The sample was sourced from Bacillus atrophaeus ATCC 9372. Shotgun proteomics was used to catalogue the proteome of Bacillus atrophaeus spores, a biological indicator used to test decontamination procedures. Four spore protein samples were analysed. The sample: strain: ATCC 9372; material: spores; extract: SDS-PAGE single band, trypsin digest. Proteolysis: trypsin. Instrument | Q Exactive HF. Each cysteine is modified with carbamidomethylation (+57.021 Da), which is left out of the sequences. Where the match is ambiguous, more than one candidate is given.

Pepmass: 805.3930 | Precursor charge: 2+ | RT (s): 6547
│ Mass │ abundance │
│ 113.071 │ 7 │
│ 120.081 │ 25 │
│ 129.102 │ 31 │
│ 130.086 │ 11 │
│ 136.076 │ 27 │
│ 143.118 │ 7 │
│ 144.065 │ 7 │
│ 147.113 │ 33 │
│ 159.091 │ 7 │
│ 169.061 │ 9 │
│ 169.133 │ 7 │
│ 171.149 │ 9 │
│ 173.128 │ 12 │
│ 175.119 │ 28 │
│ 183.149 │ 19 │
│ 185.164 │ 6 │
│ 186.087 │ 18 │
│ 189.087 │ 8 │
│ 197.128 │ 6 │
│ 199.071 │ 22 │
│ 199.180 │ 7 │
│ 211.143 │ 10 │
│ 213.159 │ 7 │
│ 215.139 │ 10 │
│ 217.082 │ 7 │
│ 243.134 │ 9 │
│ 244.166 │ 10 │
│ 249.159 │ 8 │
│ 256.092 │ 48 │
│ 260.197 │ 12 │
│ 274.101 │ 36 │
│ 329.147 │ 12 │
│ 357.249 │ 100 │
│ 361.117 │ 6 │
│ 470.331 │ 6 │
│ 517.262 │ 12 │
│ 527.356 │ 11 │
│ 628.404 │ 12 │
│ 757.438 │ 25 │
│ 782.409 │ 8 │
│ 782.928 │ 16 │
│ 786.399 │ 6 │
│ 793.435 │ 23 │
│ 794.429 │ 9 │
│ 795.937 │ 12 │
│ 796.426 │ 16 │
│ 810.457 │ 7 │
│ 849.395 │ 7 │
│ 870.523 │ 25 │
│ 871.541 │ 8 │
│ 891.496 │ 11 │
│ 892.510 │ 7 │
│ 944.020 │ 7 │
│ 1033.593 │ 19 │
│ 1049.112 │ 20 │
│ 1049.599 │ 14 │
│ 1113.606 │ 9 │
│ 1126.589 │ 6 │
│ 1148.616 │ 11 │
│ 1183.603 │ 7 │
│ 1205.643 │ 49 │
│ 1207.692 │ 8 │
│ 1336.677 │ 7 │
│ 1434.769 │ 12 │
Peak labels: 129.102 [y1-H2O+] | 130.086 [y1-NH3+] | 136.076 [imm(Y)] | 147.113 [y1+] | 183.149 [int IP-CO] | 189.087 [a2+] | 199.071 [b2-H2O+] | 211.143 [int IP] | 215.139 [int IE-CO] | 217.082 [b2+] | 243.134 [int IE] | 256.092 [b3-H2O+] | 260.197 [y2+] | 274.101 [b3+] | 357.249 [y3+] | 361.117 [int GMGD] | 470.331 [y4+] | 527.356 [y5+] | 628.404 [y6+] | 757.438 [y7+] | 870.523 [y8+] | 1033.593 [y9+] | 1148.616 [y10+] | 1205.643 [y11+] | 1336.677 [y12+]
Call: DTGMGDYIETGIPLK (confidence 99%)
PTMs: none
Molecular formula: C70H112N16O25S
Calculated mass: 1608.7705 Da
Matched intensity: 57%
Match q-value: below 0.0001
Protein: Diadenylate cyclase (dacA, A0ABN3ZLC7)
Residues: 137-151
Organism: Bacillus atrophaeus
Measured neutral mass: 1608.771 Da
Residues whose order the peaks leave open: D1-T2